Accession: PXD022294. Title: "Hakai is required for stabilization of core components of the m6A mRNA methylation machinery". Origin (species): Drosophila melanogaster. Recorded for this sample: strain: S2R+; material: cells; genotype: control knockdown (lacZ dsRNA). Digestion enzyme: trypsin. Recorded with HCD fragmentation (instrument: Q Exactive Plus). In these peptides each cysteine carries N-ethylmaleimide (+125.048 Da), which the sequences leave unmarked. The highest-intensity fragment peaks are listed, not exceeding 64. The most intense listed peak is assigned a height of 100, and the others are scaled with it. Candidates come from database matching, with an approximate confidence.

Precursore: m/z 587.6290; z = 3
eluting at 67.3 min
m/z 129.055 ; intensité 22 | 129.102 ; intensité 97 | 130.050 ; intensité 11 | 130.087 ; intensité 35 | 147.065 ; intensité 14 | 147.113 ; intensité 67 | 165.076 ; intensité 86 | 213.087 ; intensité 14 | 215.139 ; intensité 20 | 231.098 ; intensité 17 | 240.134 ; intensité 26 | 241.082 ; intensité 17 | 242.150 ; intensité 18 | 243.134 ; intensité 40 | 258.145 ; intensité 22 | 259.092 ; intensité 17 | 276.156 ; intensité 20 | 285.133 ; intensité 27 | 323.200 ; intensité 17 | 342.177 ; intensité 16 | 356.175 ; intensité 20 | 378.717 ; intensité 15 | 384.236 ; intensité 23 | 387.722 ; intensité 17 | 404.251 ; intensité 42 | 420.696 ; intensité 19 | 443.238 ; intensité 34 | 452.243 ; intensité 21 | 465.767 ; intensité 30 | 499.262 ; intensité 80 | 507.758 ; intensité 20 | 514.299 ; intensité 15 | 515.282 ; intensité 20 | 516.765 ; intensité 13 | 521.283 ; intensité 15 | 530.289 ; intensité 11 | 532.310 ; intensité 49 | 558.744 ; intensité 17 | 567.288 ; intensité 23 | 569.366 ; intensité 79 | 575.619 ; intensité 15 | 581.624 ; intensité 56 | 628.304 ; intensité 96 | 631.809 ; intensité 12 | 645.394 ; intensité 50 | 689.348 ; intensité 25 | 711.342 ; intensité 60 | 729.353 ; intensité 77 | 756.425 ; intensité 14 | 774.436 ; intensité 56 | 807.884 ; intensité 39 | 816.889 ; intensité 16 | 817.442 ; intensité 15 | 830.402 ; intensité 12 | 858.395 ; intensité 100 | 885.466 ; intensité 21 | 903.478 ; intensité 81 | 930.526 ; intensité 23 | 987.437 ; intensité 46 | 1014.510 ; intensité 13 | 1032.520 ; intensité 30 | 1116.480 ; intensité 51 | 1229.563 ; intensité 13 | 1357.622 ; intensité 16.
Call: RNLDETEEELQKEK
Assignment confidence: very high
Theoretical neutral mass: 1759.8588 Da
Share of listed intensity explained: 80%
Bond coverage: 11 of 13
Measured neutral mass: 1759.865 Da
Residues whose order the peaks leave open: R1-L3
Ion assignments:
147.113,y1
276.156,y2
404.251,y3
532.310,y4
645.394,y5
323.200,y5++
774.436,y6
387.722,y6++
903.478,y7
452.243,y7++
1032.520,y8
516.765,y8++
567.288,y9++
631.809,y10++
384.236,b3
499.262,b4
628.304,b5
729.353,b6
858.395,b7
987.437,b8
1116.480,b9
558.744,b9++
1229.563,b10
1357.622,b11
807.884,b13++
129.102,y1-H2O
130.087,y1-NH3
258.145,y2-H2O
514.299,y4-H2O
515.282,y4-NH3
756.425,y6-H2O
378.717,y6-H2O++
885.466,y7-H2O
443.238,y7-H2O++
1014.510,y8-H2O
507.758,y8-H2O++
711.342,b6-H2O
356.175,b6-H2O++
420.696,b7-H2O++
830.402,a7
581.624,parent-H2O+++
213.087,internal-ET-H2O
215.139,internal-EL-CO
231.098,internal-ET
241.082,internal-EE-H2O
242.150,internal-LQ
243.134,internal-EL
259.092,internal-EE